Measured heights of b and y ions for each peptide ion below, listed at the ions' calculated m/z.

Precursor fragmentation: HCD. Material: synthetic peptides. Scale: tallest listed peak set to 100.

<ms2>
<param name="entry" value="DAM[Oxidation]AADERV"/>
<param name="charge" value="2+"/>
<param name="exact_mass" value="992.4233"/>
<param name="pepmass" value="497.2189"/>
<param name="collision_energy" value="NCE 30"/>
<peak_mz>118.086 187.071 274.187 334.107 403.230 404.187 405.144 518.257 589.294 660.331 807.367</peak_mz>
<int>8 12 5 47 45 32 12 33 58 100 20</int>
<ann>"y1" "b2" "y2" "b3" "y3" "y7²⁺" "b4" "y4" "y5" "y6" "y7"</ann>
</ms2>

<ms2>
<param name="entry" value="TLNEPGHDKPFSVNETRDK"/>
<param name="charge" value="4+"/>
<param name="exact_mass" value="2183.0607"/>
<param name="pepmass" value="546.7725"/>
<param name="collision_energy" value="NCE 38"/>
<peak_mz>147.113 215.139 262.140 324.669 329.182 375.182 381.691 418.241 431.225 474.741 519.289 524.930 543.938 545.270 548.275 576.288 596.801 612.299 648.331 657.317 660.849 718.362 762.374 786.892 815.403 833.397 861.442 863.929 948.474 1095.543 1192.596 1320.691</peak_mz>
<int>17 39 3 2 6 5 11 4 8 6 47 17 7 3 5 46 24 3 33 4 15 15 100 16 17 2 25 58 38 14 61 10</int>
<ann>"y1" "b2" "y2" "y5²⁺" "b3" "b7²⁺" "y6²⁺" "y3" "y7²⁺" "y8²⁺" "y4" "y13³⁺" "y14³⁺" "b10²⁺" "y9²⁺" "y15³⁺" "y10²⁺" "b6" "y5" "y17³⁺" "y11²⁺" "y12²⁺" "y6" "y13²⁺" "y14²⁺" "b15²⁺" "y7" "y15²⁺" "y8" "y9" "y10" "y11"</ann>
</ms2>

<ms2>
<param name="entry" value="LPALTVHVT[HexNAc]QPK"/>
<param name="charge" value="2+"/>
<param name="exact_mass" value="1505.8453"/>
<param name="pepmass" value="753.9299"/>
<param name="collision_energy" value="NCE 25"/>
<peak_mz>244.166 282.181 372.224 395.265 496.313 595.381 676.351 697.388 775.420 831.509 912.479 1011.547 1112.595</peak_mz>
<int>98 86 100 39 27 22 24 90 25 35 36 32 65</int>
<ann>"y2" "b3" "y3" "b4" "b5" "b6" "y4" "y11²⁺" "y5" "b8" "y6" "y7" "y8"</ann>
</ms2>